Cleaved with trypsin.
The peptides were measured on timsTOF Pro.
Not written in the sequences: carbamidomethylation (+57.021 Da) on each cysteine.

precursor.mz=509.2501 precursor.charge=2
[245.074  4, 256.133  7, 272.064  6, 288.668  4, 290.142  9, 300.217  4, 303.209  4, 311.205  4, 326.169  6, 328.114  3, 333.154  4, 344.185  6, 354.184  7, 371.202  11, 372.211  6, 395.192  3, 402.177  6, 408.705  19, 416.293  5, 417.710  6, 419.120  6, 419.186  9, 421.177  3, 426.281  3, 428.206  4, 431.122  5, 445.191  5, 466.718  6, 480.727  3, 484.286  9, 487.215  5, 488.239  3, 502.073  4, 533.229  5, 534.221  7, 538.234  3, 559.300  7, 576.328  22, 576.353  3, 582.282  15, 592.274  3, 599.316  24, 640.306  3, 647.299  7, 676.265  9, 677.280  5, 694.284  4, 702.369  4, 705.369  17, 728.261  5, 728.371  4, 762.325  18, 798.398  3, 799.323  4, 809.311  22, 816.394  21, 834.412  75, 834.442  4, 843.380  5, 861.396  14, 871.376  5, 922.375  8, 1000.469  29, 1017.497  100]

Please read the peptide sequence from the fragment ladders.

Taking the precursor at m/z 509.2501 with its charge of 2+, we get a neutral mass of 1016.486 Da.

Reading from the C-terminal end, the y series starts at water plus a proton (19.018):
y2 290.142: +271.124 = a gap that fits D + R (order open)
y3 419.186: +129.044 = E
y4 534.221: +115.035 = D
y5 647.299: +113.078 = L/I
y6 762.325: +115.026 = D
y7 861.396: +99.071 = V
MH+ - last y ion: 156.10 = R

b ions in order from the N-terminus, measured from a proton (1.007):
b? 371.202: +370.195 = a stretch that the mass alone does not identify
b? 484.286: +113.084 = L/I
b? 599.316: +115.030 = D
b? 728.371: +129.055 = E
b? 843.380: +115.009 = D
End of the b ladder to MH+ - H2O: 156.10 = R

Record: peptide RVDLDEDR, matched; mass 1016.489 Da, calculated. Caveat: nothing in these steps tells L from I.

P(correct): 0.99
Annotation: 290.142 (y2+); 354.184 (b3-NH3+); 371.202 (b3+); 419.186 (y3+); 484.286 (b4+); 534.221 (y4+); 582.282 (b5-NH3+); 599.316 (b5+); 647.299 (y5+); 728.371 (b6+); 762.325 (y6+); 843.380 (b7+); 861.396 (y7+); 1017.497 (prec+)